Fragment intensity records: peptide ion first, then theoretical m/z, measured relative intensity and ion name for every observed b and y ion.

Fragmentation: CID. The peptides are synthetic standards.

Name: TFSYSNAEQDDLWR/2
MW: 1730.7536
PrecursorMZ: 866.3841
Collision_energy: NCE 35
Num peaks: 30
249.123 27 b2
336.155 48 b3
361.198 257 y2
474.282 181 y3
481.222 96 y7^2
499.219 20 b4
573.762 18 y9^2
586.251 31 b5
589.309 253 y4
617.278 72 y10^2
698.810 170 y11^2
700.294 80 b6
704.336 444 y5
742.326 638 y12^2
771.331 152 b7
815.860 78 y13^2
832.395 652 y6
900.373 66 b8
961.437 999 y7
1028.432 83 b9
1032.474 542 y8
1143.459 111 b10
1146.517 521 y9
1233.549 766 y10
1258.486 102 b11
1371.570 107 b12
1396.613 196 y11
1483.645 276 y12
1557.649 83 b13
1630.713 1 y13

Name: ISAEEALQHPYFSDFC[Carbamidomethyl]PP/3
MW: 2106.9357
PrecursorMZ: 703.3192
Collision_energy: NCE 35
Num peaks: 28
201.123 8 b2
213.123 999 y2
272.160 7 b3
373.154 154 y3
401.203 14 b4
490.246 47 b9^2
520.222 50 y4
601.283 68 b6
620.304 87 b11^2
633.766 65 y10^2
635.249 253 y5
714.367 19 b7
722.281 16 y6
737.354 49 b13^2
754.337 36 y12^2
789.856 23 y13^2
794.868 216 b14^2
842.425 99 b8
869.350 234 y7
918.898 29 y15^2
954.417 75 y16^2
979.484 36 b9
996.943 115 b17^2
997.933 248 y17^2
1129.466 3 y9
1239.600 20 b11
1386.669 21 b12
1473.701 16 b13

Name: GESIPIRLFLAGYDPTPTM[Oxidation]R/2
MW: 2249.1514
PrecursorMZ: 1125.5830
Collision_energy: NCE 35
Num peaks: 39
322.154 1 y2
387.187 3 b4
423.202 2 y3
484.240 1 b5
520.255 10 y4
562.756 2 y10^2
563.835 2 b10^2
597.324 2 b6
599.353 15 b11^2
619.298 6 y11^2
621.302 1 y5
709.396 1 b13^2
718.355 480 y6
749.374 2 y13^2
753.425 8 b7
815.435 9 b15^2
827.424 3 y14^2
833.382 4 y7
866.509 5 b8
914.486 3 b17^2
965.009 4 b18^2
989.035 8 y17^2
996.445 6 y8
1013.578 9 b9
1038.527 2 b19^2
1053.467 16 y9
1126.662 1 b10
1197.699 11 b11
1237.588 6 y11
1254.720 3 b12
1384.657 7 y12
1417.784 14 b13
1497.741 8 y13
1532.811 999 b14
1653.842 1 y14
1730.911 11 b16
1766.926 1 y15
1929.012 1 b18
1977.063 1 y17

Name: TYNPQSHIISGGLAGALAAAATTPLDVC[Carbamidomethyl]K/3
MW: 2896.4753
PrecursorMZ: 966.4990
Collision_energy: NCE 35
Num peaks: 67
307.143 79 y2
366.191 5 y6^2
379.161 3 b3
406.212 58 y3
471.227 8 b8^2
476.214 2 b4
502.758 5 y9^2
521.239 91 y4
571.285 17 b10^2
599.796 26 b11^2
604.273 7 b5
609.313 15 y12^2
628.307 17 b12^2
634.323 10 y5
665.855 14 y13^2
691.305 22 b6
720.367 32 b14^2
729.885 15 y15^2
731.376 999 y6
748.878 13 b15^2
765.403 22 y16^2
784.397 45 b16^2
828.363 30 b7
832.423 697 y7
840.939 149 b17^2
850.456 10 y18^2
876.457 301 b18^2
911.976 211 b19^2
922.483 47 y20^2
933.471 290 y8
941.448 85 b8
947.495 754 b20^2
979.025 9 y21^2
983.013 236 b21^2
1004.508 223 y9
1033.537 729 b22^2
1035.567 50 y22^2
1054.532 46 b9
1075.545 881 y10
1084.061 908 b23^2
1104.096 73 y23^2
1132.587 39 b24^2
1141.564 7 b10
1146.582 86 y11
1147.612 28 y24^2
1189.129 184 b25^2
1198.585 55 b11
1211.642 43 y25^2
1217.620 51 y12
1246.643 216 b26^2
1255.607 11 b12
1296.177 583 b27^2
1317.189 5 y27^2
1330.703 18 y13
1368.691 19 b13
1376.192 71 b28^2
1398.721 5 y28^2
1401.741 7 y14
1439.728 12 b14
1458.762 6 y15
1567.786 4 b16
1642.883 5 y17
1680.870 3 b17
1699.905 2 y18
1751.907 4 b18
1893.982 10 b20
1965.019 1 b21

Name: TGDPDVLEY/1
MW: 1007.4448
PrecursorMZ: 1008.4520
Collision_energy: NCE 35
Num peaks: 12
311.124 3 y2
371.156 4 b4
424.208 10 y3
486.183 43 b5
523.276 7 y4
585.251 380 b6
638.303 2 y5
698.336 561 b7
735.356 254 y6
827.378 999 b8
850.383 21 y7
907.404 1 y8

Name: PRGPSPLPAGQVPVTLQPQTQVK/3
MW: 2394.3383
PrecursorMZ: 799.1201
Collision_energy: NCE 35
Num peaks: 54
246.181 20 y2
248.137 3 b5^2
254.161 26 b2
302.177 7 y5^2
311.183 32 b3
350.703 2 y6^2
353.206 32 b7^2
374.240 28 y3
401.732 18 b8^2
408.235 34 b4
414.732 17 y7^2
437.251 34 b9^2
465.761 39 b10^2
471.274 19 y8^2
475.287 42 y4
495.267 56 b5
529.791 581 b11^2
571.332 49 y10^2
579.325 999 b12^2
592.320 16 b6
619.859 778 y11^2
627.851 81 b13^2
669.393 124 y12^2
677.385 290 b14^2
700.399 731 y6
705.404 308 b7
727.909 350 b15^2
733.422 62 y13^2
761.933 415 y14^2
784.451 393 b16^2
802.457 7 b8
828.457 169 y7
845.978 103 y16^2
848.481 776 b17^2
873.494 58 b9
897.007 35 b18^2
902.520 15 y17^2
930.516 76 b10
941.541 153 y8
961.036 71 b19^2
994.562 49 y19^2
1011.560 89 b20^2
1042.589 190 y9
1058.574 191 b11
1075.589 66 b21^2
1125.124 221 b22^2
1141.658 56 y10
1149.650 14 y22^2
1157.643 575 b12
1238.710 947 y11
1337.779 53 y12
1353.764 7 b14
1465.837 3 y13
1567.896 4 b16

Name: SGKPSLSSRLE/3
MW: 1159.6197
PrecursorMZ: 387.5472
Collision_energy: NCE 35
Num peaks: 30
137.081 1 b3^2
145.061 34 b2
148.060 86 y1
209.126 6 y3^2
229.124 18 b5^2
252.642 91 y4^2
261.145 48 y2
273.156 116 b3
285.666 420 b6^2
296.158 986 y5^2
329.182 747 b7^2
352.701 149 y6^2
370.208 133 b4
372.698 84 b8^2
396.217 4 y7^2
417.246 135 y3
444.743 62 y8^2
450.749 77 b9^2
457.241 186 b5
504.278 865 y4
507.291 221 b10^2
508.790 132 y9^2
537.301 201 y10^2
570.325 482 b6
591.310 999 y5
657.357 36 b7
704.394 5 y6
744.389 1 b8
791.426 2 y7
888.479 3 y8

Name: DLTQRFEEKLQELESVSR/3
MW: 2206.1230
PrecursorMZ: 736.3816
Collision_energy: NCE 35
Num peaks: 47
224.629 5 y4^2
229.118 23 b2
262.151 36 y2
289.151 3 y5^2
307.666 3 b5^2
330.166 22 b3
345.693 3 y6^2
361.219 46 y3
381.201 5 b6^2
410.214 4 y7^2
448.251 421 y4
458.225 13 b4
510.243 13 b8^2
530.785 27 y9^2
577.294 603 y5
594.833 134 y10^2
614.326 176 b5
630.833 480 b10^2
659.354 234 y11^2
690.378 791 y6
694.862 92 b11^2
759.383 201 b12^2
761.394 122 b6
797.410 82 y13^2
819.421 999 y7
875.460 63 y14^2
880.447 125 b14^2
890.437 560 b7
923.963 31 b15^2
939.489 70 y15^2
947.479 968 y8
973.497 51 b16^2
990.013 252 y16^2
1017.013 28 b17^2
1019.479 740 b8
1046.555 3 y17^2
1060.563 464 y9
1147.574 328 b9
1188.658 31 y10
1260.658 78 b10
1317.701 12 y11
1388.717 9 b11
1446.743 2 y12
1517.759 1 b12
1593.812 1 y13
1630.844 1 b13
1759.886 1 b14

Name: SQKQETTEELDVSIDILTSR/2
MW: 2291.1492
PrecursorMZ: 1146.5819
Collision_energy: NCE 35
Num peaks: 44
344.193 10 b3
363.199 41 y3
472.251 85 b4
476.283 127 y4
587.783 18 b10^2
589.367 442 y5
601.294 71 b5
616.348 34 y11^2
645.296 19 b11^2
702.342 80 b6
704.394 343 y6
738.347 27 b13^2
745.391 23 y13^2
794.889 13 b14^2
795.915 23 y14^2
803.389 65 b7
817.478 127 y7
846.439 59 y15^2
852.402 52 b15^2
904.510 999 y8
908.944 22 b16^2
932.432 116 b8
965.486 34 b17^2
974.989 92 y17^2
1003.578 791 y9
1016.010 86 b18^2
1059.526 69 b19^2
1061.475 150 b9
1118.605 686 y10
1174.559 180 b10
1231.689 499 y11
1289.586 476 b11
1360.732 485 y12
1388.654 440 b12
1475.686 60 b13
1489.774 294 y13
1588.770 105 b14
1590.822 328 y14
1691.870 289 y15
1703.797 241 b15
1816.881 121 b16
1820.912 206 y16
1929.965 53 b17
1948.971 141 y17

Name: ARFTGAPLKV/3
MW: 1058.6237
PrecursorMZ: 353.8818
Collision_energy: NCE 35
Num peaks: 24
118.086 4 y1
180.136 1 y3^2
188.111 1 b3^2
228.663 873 y4^2
238.634 3 b4^2
246.181 4 y2
264.181 30 y5^2
267.145 12 b5^2
292.692 9 y6^2
302.664 999 b6^2
343.216 1 y7^2
359.265 22 y3
375.214 2 b3
407.732 4 b8^2
416.750 2 y8^2
456.318 846 y4
471.780 21 b9^2
476.262 13 b4
494.801 1 y9^2
527.355 13 y5
533.283 69 b5
584.377 12 y6
604.320 392 b6
814.457 1 b8

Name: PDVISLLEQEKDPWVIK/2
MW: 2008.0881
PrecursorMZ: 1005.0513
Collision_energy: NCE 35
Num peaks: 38
312.155 25 b3
359.265 28 y3
425.239 36 b4
512.271 18 b5
545.345 20 y4
625.356 35 b6
636.335 4 y10^2
642.397 893 y5
684.356 8 b12^2
732.883 11 b13^2
738.440 44 b7
749.419 16 y12^2
757.424 104 y6
792.935 31 y13^2
825.922 34 b14^2
849.477 55 y14^2
867.482 68 b8
875.457 117 b15^2
885.519 90 y7
899.011 147 y15^2
931.999 42 b16^2
956.525 17 y16^2
995.541 33 b9
1014.562 35 y8
1124.583 113 b10
1142.620 65 y9
1252.678 67 b11
1271.663 122 y10
1367.705 999 b12
1384.747 118 y11
1464.758 8 b13
1497.831 29 y12
1584.863 56 y13
1650.837 29 b14
1697.947 4 y14
1749.906 78 b15
1797.016 1 y15
1862.990 11 b16

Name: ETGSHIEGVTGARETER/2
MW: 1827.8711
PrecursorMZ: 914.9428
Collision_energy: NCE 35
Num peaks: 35
304.162 39 y2
375.151 9 b4
405.209 137 y3
406.183 25 b8^2
506.241 6 b10^2
512.210 60 b5
534.252 104 y4
538.278 76 y10^2
570.270 200 b12^2
625.294 162 b6
648.321 9 b13^2
659.341 107 y12^2
690.353 235 y5
754.337 239 b7
761.390 109 y6
763.366 100 b15^2
771.387 136 y14^2
799.898 127 y15^2
811.358 42 b8
818.411 134 y7
850.422 999 y16^2
910.427 26 b9
919.459 49 y8
1011.474 35 b10
1018.528 28 y9
1068.496 17 b11
1075.549 343 y10
1139.533 86 b12
1204.592 46 y11
1295.634 55 b13
1317.676 9 y12
1424.676 91 b14
1454.735 35 y13
1525.724 16 b15
1654.767 196 b16

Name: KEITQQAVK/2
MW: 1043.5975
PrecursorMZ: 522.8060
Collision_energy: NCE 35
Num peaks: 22
147.113 18 y1
223.142 17 y4^2
246.181 104 y2
258.145 181 b2
287.171 9 y5^2
300.671 70 b5^2
317.218 157 y3
337.695 21 y6^2
371.229 184 b3
394.237 116 y7^2
400.219 209 b7^2
445.277 450 y4
449.753 339 b8^2
458.759 676 y8^2
472.277 147 b4
573.336 136 y5
674.383 570 y6
728.394 230 b6
787.467 812 y7
799.431 238 b7
898.499 617 b8
916.510 999 y8

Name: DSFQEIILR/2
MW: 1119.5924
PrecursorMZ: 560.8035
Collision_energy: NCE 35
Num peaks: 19
175.119 186 y1
203.066 46 b2
288.203 575 y2
322.211 21 y5^2
350.135 110 b3
386.240 83 y6^2
401.287 840 y3
459.774 999 y7^2
478.193 218 b4
503.290 105 y8^2
514.371 648 y4
607.236 302 b5
643.414 693 y5
720.320 498 b6
771.472 578 y6
833.404 455 b7
918.541 173 y7
946.488 398 b8
1005.573 1 y8